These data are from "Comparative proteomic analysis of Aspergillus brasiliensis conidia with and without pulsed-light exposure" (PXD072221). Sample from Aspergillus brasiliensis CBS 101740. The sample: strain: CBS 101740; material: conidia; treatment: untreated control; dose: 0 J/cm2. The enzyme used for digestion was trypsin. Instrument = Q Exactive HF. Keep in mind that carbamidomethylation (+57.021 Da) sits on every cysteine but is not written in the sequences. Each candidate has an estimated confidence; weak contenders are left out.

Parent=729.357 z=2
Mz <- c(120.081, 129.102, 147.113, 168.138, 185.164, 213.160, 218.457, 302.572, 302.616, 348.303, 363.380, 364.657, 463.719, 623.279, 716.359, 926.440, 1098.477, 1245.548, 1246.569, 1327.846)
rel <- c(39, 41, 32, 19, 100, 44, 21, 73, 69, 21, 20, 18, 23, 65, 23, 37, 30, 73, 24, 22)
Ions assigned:
120.081,Imm-F
129.102,y1-H2O
147.113,y1
185.164,a2
213.160,b2
463.719,y7++
623.279,y10++
926.440,y7
1098.477,y9
1245.548,y10
Peptide candidates: {"LVFGDYREEMAK": "90%"}
Elemental formula: C65H100N16O20S
Calculated monoisotopic mass: 1456.7021 Da
Explained intensity: 61%
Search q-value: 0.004
Source protein: Dipeptidyl peptidase 3 (ASPBRDRAFT_44409, A0A1L9UIK4)
Organism: Aspergillus brasiliensis
Residues the ladder does not order: L1-V2, G4-D5, Y6-A11